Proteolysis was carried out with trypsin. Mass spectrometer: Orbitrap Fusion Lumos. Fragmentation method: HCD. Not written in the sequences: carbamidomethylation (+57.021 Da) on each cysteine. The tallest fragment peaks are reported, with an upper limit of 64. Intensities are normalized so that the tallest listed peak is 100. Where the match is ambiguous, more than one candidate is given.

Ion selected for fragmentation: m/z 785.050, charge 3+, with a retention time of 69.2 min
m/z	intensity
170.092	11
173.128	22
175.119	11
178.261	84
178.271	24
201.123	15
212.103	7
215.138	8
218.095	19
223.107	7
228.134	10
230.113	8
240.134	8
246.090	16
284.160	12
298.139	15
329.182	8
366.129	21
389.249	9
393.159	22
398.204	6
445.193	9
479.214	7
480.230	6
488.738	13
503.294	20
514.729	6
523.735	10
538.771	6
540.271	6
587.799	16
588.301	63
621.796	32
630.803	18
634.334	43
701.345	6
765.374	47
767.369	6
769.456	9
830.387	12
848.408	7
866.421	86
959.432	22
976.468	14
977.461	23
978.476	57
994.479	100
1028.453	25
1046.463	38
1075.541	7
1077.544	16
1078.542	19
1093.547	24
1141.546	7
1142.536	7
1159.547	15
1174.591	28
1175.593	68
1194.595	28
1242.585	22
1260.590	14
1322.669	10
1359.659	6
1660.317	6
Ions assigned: 175.119 -> y1 | 389.249 -> y3 | 503.294 -> y4 | 634.334 -> y5 | 765.374 -> y6 | 866.421 -> y7 | 994.479 -> y8 | 1093.547 -> y9 | 1194.595 -> y10 | 445.193 -> b4 | 701.345 -> b6 | 830.387 -> b7 | 959.432 -> b8 | 1046.463 -> b9 | 523.735 -> b9^2 | 1159.547 -> b10 | 1260.590 -> b11 | 630.803 -> b11^2 | 1359.659 -> b12 | 848.408 -> y7-18 | 976.468 -> y8-18 | 977.461 -> y8-17 | 488.738 -> y8-18^2 | 1075.541 -> y9-18 | 298.139 -> b3-18 | 1028.453 -> b9-18 | 514.729 -> b9-18^2 | 1141.546 -> b10-18 | 1242.585 -> b11-18 | 621.796 -> b11-18^2 | 173.128 -> int SL-28 | 201.123 -> int SL | 212.103 -> int QT-18 | 215.138 -> int IT | 218.095 -> int MN-28 | 228.134 -> int VQ | 230.113 -> int QT | 246.090 -> int MN | 329.182 -> int TVQ
Peptide call: DSLEKQEESITVQTMMNTLR
Match confidence: near certain, 99%
Other candidates: nothing close
Elemental formula: C96H165N27O37S2
Intensity explained: 61%
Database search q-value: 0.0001
Residues the ladder does not order: D1-E4, K5-Q6, T18-L19